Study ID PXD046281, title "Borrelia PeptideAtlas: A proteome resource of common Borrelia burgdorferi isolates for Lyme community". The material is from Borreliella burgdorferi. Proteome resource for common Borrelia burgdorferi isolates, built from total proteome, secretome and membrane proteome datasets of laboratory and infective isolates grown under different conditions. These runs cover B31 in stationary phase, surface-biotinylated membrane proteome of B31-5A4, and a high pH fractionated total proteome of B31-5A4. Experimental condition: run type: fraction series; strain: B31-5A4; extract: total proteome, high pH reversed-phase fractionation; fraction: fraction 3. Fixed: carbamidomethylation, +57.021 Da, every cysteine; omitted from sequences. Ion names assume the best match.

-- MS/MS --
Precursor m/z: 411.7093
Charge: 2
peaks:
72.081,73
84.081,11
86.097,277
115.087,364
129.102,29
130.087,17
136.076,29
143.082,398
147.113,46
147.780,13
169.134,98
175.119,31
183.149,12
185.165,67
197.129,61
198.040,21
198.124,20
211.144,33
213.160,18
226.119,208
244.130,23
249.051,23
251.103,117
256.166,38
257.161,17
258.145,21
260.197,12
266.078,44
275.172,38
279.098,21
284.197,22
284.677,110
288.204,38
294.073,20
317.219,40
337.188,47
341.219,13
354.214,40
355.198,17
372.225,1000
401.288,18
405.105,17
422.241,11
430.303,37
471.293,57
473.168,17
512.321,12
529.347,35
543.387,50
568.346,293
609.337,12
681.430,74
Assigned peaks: nothing assigned
Interpretation: no confident match
Neutral mass: 821.404 Da